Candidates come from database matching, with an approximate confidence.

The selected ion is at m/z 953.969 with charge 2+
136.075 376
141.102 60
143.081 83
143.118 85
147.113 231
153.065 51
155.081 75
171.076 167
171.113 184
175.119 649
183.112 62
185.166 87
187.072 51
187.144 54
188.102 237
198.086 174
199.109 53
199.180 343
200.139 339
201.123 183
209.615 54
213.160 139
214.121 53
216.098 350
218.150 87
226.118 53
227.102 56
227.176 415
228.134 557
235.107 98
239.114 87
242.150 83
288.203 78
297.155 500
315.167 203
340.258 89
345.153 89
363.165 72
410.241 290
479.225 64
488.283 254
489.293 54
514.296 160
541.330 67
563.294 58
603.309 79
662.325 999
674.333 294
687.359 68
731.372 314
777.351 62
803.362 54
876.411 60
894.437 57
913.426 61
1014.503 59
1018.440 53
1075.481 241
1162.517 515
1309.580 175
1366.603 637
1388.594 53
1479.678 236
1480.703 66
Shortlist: {"NLSLLGFSGSQEC(cam)PELR": "very high, 99%"}
Mods: carbamidomethylation on C13
Molecular formula: C81H131N23O28S
Matched intensity: 63%
From protein: Cytochrome P450 family 20 subfamily A member 1 (LOC101233247, H0ZHG2)
Measured neutral mass: 1905.923 Da
Order not fixed by the main ion series: N1-L2, G9-Q11, P14-E15
Interpreted peaks:
136.075 376 unknown
141.102 60 unknown
143.081 83 unknown
143.118 85 internal LG-CO
147.113 231 unknown
153.065 51 unknown
155.081 75 unknown
171.076 167 unknown
171.113 184 internal LG
175.119 649 y1
183.112 62 internal LS-H2O
185.166 87 unknown
187.072 51 unknown
187.144 54 unknown
188.102 237 internal SQ-CO
198.086 174 internal SQ-H2O
199.109 53 internal PE-CO
199.180 343 internal LL-CO
200.139 339 a2
201.123 183 internal LS
209.615 54 unknown
213.160 139 unknown
214.121 53 unknown
216.098 350 internal SQ
218.150 87 unknown
226.118 53 unknown
227.102 56 internal PE
227.176 415 internal LL
228.134 557 b2
235.107 98 internal FS
239.114 87 unknown
242.150 83 unknown
288.203 78 y2
297.155 500 b3-H2O
315.167 203 b3
340.258 89 unknown
345.153 89 unknown
363.165 72 unknown
410.241 290 b4-H2O
479.225 64 unknown
488.283 254 unknown
489.293 54 unknown
514.296 160 y4
541.330 67 b5
563.294 58 unknown
603.309 79 unknown
662.325 999 unknown
674.333 294 y5
687.359 68 unknown
731.372 314 unknown
777.351 62 unknown
803.362 54 y6
876.411 60 unknown
894.437 57 unknown
913.426 61 y7-H2O
1014.503 59 unknown
1018.440 53 unknown
1075.481 241 y9
1162.517 515 y10
1309.580 175 y11
1366.603 637 y12
1388.594 53 unknown
1479.678 236 y13
1480.703 66 unknown

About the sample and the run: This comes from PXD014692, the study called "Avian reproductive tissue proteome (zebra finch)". Sample organism: Taeniopygia guttata. Experimental condition: run type: fraction series; extract: RIPA buffer protein extract, SDS-PAGE in-gel tryptic digest. Proteins were cut into peptides with trypsin. The mass spectrometer used was Q Exactive, with HCD as the fragmentation method.